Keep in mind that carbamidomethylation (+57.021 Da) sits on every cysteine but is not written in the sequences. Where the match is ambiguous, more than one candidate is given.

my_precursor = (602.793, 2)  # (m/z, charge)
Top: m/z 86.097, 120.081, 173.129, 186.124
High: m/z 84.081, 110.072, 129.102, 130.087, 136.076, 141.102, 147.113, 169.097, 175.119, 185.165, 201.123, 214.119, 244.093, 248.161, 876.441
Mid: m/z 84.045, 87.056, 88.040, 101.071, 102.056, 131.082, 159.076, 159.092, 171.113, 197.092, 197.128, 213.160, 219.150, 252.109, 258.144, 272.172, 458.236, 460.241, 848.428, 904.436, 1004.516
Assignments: a(2) (186.124), immonium F (120.081), y(1)-H2O (129.102), y(1) (147.113), immonium K-NH3 (84.081), b(2) (214.119), y(7) (876.441), y(1)-NH3 (130.087), immonium D (88.040), immonium W (159.092), a(1) (87.056), b(2)-NH3 (197.092)
Likeliest peptide: NVDPNANWFK (very likely)
Modifications: none
Chemical formula: C55H77N15O16
Calculated monoisotopic mass: 1203.5673 Da
Explained intensity: 37%
Bonds covered: 3 of 9
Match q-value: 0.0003
Residues whose order the peaks leave open: N1-V2, P4-F9

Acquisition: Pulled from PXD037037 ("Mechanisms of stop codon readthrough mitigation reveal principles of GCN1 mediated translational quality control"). The study covers Caenorhabditis elegans and Homo sapiens. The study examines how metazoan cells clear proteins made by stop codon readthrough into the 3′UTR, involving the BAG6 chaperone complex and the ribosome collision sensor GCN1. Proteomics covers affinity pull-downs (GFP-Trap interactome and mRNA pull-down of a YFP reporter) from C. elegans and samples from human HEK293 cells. The proteins underwent trypsin digestion. Instrument: Q Exactive HF, HCD.